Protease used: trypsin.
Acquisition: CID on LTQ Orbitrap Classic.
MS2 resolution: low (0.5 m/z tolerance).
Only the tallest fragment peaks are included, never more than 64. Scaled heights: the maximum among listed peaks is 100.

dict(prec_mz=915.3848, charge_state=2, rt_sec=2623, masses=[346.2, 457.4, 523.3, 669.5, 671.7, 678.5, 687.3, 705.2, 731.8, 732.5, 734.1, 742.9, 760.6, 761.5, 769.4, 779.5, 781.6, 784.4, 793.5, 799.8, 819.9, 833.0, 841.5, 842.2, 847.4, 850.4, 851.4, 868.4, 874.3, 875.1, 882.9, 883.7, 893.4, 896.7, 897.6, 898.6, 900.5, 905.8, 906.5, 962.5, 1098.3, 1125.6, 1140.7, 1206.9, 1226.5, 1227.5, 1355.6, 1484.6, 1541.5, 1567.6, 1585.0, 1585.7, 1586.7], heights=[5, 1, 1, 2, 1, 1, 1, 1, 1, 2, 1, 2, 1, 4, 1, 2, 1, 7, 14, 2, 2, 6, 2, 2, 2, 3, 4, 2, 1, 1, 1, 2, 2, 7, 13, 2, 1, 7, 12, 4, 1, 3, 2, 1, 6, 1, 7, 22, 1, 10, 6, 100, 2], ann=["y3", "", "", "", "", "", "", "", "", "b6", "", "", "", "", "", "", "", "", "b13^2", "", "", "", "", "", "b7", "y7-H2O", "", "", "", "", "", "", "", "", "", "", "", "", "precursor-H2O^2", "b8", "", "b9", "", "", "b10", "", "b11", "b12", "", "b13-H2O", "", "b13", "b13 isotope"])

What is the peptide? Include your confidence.
KVDM[+15.9949]LEDDYTEETPE
Certainty: very strong, 99%

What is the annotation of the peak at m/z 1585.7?
m/z 1585.7 is due to b13, that is, the first 13 residues (KVDMLEDDYTEET), charge 1+.

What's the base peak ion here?
The annotation at m/z 1585.7 is b13, which stands for the first 13 residues (KVDMLEDDYTEET), charge 1+.

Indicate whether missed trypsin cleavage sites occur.
n = 1; after K1.